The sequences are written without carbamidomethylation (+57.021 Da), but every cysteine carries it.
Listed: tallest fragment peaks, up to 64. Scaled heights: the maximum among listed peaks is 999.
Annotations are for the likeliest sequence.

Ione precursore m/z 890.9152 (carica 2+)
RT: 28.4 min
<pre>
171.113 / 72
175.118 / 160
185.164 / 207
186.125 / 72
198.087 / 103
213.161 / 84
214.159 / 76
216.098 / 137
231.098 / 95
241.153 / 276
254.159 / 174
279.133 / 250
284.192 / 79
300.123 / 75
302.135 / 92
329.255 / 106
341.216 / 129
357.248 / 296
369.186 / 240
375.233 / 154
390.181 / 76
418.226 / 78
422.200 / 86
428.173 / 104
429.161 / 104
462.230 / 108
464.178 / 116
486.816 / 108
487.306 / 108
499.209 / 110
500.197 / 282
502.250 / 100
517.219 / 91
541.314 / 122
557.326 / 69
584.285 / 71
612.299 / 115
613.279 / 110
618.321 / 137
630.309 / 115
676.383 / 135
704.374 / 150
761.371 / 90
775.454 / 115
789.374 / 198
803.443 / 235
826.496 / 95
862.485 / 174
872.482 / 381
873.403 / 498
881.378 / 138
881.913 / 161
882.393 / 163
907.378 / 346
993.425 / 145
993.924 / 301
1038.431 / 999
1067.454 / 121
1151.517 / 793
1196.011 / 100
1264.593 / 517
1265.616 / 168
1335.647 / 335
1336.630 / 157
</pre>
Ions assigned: y1 (175.118); y3 (375.233); y5 (618.321); y7 (907.378); y8 (1038.431); y9 (1151.517); y10 (1264.593); y11 (1335.647); b2 (216.098); b5 (517.219); b6 (630.309); b2-18 (198.087); b3-17 (300.123); b4-18 (428.173); b4-17 (429.161); b5-18 (499.209); b5-17 (500.197); b6-18 (612.299); b6-17 (613.279); precursor-18^2+ (881.913); precursor-17^2+ (882.393); internal TE (231.098); internal TEA (302.135)
Peptide call: QSTEALIMCEQDISR
Confidence: 0.99
Explained intensity: 46%; Bond coverage: 9 of 14; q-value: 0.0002; Neutral mass: 1779.816 Da

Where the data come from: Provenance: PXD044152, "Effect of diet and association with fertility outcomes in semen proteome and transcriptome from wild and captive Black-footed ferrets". Sample species: Mustela nigripes. Sample details: material: semen (pooled by diet group); method: C18 nanoLC 60 min, Orbitrap Exploris 480, data-dependent acquisition. Cleaved with trypsin.